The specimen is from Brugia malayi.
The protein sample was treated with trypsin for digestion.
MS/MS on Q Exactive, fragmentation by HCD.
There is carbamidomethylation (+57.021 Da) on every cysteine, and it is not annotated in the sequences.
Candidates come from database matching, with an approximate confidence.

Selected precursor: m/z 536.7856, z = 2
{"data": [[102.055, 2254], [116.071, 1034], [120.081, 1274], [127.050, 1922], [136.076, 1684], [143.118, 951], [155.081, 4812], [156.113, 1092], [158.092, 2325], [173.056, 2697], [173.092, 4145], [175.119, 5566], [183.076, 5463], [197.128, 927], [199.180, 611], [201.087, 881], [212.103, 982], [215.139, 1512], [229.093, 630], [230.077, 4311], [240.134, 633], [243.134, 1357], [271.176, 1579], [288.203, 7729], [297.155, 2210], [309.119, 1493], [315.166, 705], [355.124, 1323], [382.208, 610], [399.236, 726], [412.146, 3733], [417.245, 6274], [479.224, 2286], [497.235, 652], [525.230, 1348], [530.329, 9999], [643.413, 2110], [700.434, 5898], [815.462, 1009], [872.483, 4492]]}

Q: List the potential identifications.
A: EAGDGLIELR
Confidence: confident, 99%
Other possibilities: n/a

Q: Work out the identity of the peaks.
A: y1 = 175.119, y2 = 288.203, y3 = 417.245, y4 = 530.329, y5 = 643.413, y6 = 700.434, y7 = 815.462, y8 = 872.483, b2 = 201.087, y1-NH3 = 158.092, y2-NH3 = 271.176, y3-H2O = 399.236, b2-H2O = 183.076, b4-H2O = 355.124, b5-H2O = 412.146, b6-H2O = 525.230, a1 = 102.055, a2 = 173.092, GD internal = 173.056, IE-CO internal = 215.139, GDG internal = 230.077, IE internal = 243.134

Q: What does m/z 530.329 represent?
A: Peak m/z 530.329 -> y4: the last 4 residues (IELR), charge 1+.

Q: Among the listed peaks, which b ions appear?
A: b2.

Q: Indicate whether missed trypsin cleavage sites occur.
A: No, none.